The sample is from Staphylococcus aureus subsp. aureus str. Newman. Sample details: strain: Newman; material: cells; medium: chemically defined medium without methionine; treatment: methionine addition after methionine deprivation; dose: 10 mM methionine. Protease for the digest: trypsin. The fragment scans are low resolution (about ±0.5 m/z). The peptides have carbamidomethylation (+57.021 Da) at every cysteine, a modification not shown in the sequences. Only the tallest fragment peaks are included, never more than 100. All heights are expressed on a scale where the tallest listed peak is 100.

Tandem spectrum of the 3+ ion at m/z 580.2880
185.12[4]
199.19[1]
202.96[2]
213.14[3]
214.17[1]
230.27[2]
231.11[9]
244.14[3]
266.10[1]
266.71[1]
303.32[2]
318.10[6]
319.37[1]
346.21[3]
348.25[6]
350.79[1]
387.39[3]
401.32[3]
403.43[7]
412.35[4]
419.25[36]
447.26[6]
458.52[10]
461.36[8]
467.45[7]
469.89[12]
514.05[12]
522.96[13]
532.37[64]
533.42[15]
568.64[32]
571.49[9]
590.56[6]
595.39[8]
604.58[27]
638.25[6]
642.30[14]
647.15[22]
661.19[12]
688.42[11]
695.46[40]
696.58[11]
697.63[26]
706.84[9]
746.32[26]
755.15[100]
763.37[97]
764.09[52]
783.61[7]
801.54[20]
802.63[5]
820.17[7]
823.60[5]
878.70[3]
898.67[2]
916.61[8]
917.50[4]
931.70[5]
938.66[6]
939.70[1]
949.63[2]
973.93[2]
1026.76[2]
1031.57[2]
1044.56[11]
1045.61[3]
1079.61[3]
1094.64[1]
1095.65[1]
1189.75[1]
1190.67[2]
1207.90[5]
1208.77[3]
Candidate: DDDTKLIDQYLTNGK 99%
Mods: none
Chemical formula: C74H119N19O29
Theoretical neutral mass: 1737.8421 Da
Error: +0.0 ppm
Matched intensity: 59%
Cleavages seen: 9 of 14
Measured neutral mass: 1737.842 Da
Order taken from the database: K5-L6, T12-K15
Fragment matches:
419.25 → y4
532.37 → y5
695.46 → y6
348.25 → y6^2
823.60 → y7
412.35 → y7^2
938.66 → y8
469.89 → y8^2
647.15 → y11^2
697.63 → y12^2
755.15 → y13^2
231.11 → b2
346.21 → b3
447.26 → b4
688.42 → b6
801.54 → b7
916.61 → b8
1044.56 → b9
522.96 → b9^2
604.58 → b10^2
661.19 → b11^2
403.43 → y7-18^2
213.14 → b2-18
514.05 → b9-18^2
595.39 → b10-18^2
533.42 → y5+i
696.58 → y6+i
802.63 → b7+i
917.50 → b8+i
939.70 → y8+i
1045.61 → b9+i